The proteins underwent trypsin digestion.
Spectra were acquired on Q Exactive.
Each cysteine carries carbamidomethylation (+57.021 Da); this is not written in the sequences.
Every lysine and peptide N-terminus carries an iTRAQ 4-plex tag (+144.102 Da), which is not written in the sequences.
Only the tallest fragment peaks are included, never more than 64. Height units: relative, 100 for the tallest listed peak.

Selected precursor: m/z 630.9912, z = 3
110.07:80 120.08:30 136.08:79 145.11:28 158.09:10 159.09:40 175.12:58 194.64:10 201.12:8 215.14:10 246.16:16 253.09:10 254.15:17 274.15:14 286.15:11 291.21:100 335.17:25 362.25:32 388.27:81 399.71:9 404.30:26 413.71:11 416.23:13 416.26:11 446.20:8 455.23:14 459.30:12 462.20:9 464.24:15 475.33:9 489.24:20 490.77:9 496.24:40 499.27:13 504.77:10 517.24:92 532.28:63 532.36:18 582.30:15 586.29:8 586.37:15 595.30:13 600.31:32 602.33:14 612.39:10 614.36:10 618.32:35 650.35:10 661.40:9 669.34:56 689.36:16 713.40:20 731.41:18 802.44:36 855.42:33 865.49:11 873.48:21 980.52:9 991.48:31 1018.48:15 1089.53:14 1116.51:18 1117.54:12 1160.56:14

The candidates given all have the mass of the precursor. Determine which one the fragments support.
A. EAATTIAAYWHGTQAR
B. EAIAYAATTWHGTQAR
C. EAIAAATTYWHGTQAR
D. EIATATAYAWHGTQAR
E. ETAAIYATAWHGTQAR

Pick A, EAATTIAAYWHGTQAR. Number of matched b and y ions: 15 for A, 7 for B, 9 for C, 11 for D and 7 for E.

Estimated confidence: 0.99
Peak assignments:
- y(1), 175.12
- y(2), 246.16
- y(5), 532.28
- y(6), 669.34
- y(6)^2, 335.17
- y(7), 855.42
- y(8), 1018.48
- y(9), 1089.53
- y(10), 1160.56
- b(1), 274.15
- b(3), 416.23
- b(5), 618.32
- b(6), 731.41
- b(7), 802.44
- b(8), 873.48
- y(1)-NH3, 158.09
- b(4)-H2O, 499.27
- b(5)-H2O, 600.31
- b(6)-H2O, 713.40
- int. TI, 215.14
- imm(H), 110.07
- imm(Y), 136.08
- imm(W), 159.09
- cleaved tag, 145.11